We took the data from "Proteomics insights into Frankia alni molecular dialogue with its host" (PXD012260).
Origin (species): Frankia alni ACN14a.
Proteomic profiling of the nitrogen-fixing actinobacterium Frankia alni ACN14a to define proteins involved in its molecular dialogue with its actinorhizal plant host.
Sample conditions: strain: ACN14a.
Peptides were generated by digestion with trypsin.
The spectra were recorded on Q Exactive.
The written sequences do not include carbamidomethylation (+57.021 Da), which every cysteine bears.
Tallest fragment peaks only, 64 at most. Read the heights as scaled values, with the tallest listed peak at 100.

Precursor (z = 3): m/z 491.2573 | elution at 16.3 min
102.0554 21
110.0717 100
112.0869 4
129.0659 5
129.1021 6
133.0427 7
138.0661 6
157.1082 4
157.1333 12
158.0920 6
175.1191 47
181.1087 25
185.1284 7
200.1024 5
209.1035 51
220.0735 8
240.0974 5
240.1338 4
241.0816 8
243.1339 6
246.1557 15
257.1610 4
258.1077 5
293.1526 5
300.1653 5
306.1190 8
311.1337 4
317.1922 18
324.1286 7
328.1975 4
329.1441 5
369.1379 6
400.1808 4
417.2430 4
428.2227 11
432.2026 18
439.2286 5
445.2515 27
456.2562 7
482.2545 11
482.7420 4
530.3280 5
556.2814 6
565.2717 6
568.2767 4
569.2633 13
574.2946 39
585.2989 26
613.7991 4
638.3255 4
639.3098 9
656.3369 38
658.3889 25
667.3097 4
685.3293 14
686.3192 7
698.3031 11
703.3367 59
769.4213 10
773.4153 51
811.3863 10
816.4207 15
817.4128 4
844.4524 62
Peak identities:
ion	m/z
y1	175.1191
y2	246.1557
y3	317.1922
y4	445.2515
y5	574.2946
y6	703.3367
y7	816.4207
b2	257.1610
b3	328.1975
b4	456.2562
b5	585.2989
b5++	293.1526
b6	656.3369
b7	769.4213
b11++	613.7991
y1-H2O	157.1082
y1-NH3	158.0920
y3-NH3	300.1653
y4-NH3	428.2227
y5-H2O	556.2814
y6-H2O	685.3293
b2-NH3	240.1338
b4-NH3	439.2286
b5-NH3	568.2767
b6-H2O	638.3255
b6-NH3	639.3098
int(AI-CO)	157.1333
int(AI)	185.1284
int(QA)	200.1024
int(QE-H2O)	240.0974
int(IE)	243.1339
int(QE)	258.1077
int(AQE-H2O)	311.1337
int(AQE)	329.1441
int(AQEA)	400.1808
immonium E	102.0554
immonium R-NH3	112.0869
Match: KQAQEAIEEQAAR
P(correct): 0.99
Explained intensity: 50%
Bonds covered: 11 of 12
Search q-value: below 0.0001
Protein's organism: Frankia alni
Likely also present: HADQLIER, 2+, precursor 491.26. Ions: b2 209.1035, b3 324.1286, y3 417.2430, y4 530.3280, b5 565.2717, y5 658.3889, y6 773.4153, y7 844.4524